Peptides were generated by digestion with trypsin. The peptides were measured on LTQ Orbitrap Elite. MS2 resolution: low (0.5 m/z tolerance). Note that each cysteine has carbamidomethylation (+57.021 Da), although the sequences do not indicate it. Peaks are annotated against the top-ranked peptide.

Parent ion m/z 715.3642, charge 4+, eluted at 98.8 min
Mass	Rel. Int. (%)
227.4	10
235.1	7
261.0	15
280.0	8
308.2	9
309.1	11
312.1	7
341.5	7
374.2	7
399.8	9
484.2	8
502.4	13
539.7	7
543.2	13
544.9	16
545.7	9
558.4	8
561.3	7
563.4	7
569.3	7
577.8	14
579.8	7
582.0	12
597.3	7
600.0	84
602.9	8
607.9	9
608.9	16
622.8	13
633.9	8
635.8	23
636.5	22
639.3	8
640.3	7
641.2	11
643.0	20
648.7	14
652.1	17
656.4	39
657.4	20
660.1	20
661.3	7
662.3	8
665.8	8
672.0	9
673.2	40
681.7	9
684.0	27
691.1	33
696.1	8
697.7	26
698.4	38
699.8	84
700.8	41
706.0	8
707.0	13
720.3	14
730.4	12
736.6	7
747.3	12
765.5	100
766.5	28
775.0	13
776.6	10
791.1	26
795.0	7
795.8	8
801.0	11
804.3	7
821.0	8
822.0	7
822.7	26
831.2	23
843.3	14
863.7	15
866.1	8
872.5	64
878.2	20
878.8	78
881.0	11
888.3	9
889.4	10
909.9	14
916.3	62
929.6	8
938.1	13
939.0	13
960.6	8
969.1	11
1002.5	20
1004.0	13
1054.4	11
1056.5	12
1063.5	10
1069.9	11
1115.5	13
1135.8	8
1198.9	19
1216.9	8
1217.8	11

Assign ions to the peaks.
639.3  y5
776.6  y6 +H
699.8  y11++
765.5  y12++ +M
872.5  y14++ +TI
916.3  y22+++
374.2  b3 +ILF
889.4  b7
1002.5  b8 +L
1115.5  b9 +L
558.4  b9++
608.9  b10++ +T
831.2  b14++
960.6  b16++ +VC
1217.8  b20++
656.4  b11-H2O++

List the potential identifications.
ILFDERDLLTIMEAVCYHLTSYR (90%)

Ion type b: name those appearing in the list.
b3, b7, b8, b9, b10, b14, b16 and b20.

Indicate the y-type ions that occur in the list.
y5, y6, y11, y12, y14 and y22.

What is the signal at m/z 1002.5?
The ion b8 gives the peak at m/z 1002.5; it corresponds to the first 8 residues (ILFDERDL), charge 1+.